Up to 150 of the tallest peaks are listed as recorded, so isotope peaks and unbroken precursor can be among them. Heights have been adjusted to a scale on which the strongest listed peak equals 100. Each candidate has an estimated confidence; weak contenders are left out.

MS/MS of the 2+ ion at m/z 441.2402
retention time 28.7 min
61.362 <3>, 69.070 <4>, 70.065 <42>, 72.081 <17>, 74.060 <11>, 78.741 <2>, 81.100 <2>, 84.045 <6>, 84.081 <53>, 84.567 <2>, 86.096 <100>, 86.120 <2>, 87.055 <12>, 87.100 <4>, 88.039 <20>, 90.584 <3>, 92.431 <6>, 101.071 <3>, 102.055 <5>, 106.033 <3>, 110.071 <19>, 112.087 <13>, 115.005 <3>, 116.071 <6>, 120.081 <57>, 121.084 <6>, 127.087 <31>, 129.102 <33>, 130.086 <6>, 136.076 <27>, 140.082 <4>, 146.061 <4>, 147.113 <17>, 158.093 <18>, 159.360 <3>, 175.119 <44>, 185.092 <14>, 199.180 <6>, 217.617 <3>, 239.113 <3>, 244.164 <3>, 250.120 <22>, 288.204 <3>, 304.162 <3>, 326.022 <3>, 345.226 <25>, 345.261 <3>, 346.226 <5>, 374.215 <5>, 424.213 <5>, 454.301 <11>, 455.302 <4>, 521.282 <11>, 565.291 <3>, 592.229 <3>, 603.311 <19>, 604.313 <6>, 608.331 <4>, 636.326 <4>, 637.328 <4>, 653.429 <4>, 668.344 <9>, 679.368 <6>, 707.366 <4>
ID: [+57.0215]-RFFGAAR
Confidence in the match: leaning, 65%
Alternative assignments: none
Neutral mass: 880.466 Da
Marked peaks: 175.119 = y1, 374.215 = y4, 521.282 = y5, 668.344 = y6, 565.291 = b4, 636.326 = b5, 707.366 = b6, 158.093 = y1-NH3, 608.331 = a5, 679.368 = a6, 112.087 = imm(R-NH3), 120.081 = imm(F), 121.084 = imm(F)+i

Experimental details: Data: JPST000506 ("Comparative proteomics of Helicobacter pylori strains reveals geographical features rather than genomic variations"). Proteins were cut into peptides with trypsin.